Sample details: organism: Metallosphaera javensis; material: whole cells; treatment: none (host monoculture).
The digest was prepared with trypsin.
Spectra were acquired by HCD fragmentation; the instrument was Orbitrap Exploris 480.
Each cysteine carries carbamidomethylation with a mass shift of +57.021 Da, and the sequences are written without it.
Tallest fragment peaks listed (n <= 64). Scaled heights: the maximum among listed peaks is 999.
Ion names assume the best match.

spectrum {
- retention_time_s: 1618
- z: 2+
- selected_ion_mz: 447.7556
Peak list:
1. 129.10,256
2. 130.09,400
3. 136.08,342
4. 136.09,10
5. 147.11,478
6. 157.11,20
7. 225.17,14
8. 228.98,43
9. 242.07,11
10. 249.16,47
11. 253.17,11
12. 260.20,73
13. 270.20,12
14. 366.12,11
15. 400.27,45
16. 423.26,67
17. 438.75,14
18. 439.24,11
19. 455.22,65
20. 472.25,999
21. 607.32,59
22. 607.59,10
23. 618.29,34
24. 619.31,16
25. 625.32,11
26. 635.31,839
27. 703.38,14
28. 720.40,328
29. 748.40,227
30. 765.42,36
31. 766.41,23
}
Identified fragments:
147.11,y1 +K
260.20,y2 +I
423.26,y3 +Y
625.32,y5 +SD
270.20,b2 +RL
472.25,b4 +SD
635.31,b5 +Y
748.40,b6 +I
129.10,y1-H2O
130.09,y1-NH3
253.17,b2-NH3
455.22,b4-NH3
618.29,b5-NH3
607.32,a5
720.40,a6
438.75,parent-H2O++
439.24,parent-NH3++
136.08,immonium Y
Proposed peptide: RLSDYIK (confidence 95%)
Modifications: none; Formula: C40H67N11O12; Theoretical neutral mass: 893.4971 Da; Precursor mass error: -0.5 ppm; Backbone bonds with an ion: 4 of 6; Order not fixed by the main ion series: R1-L2, S3-D4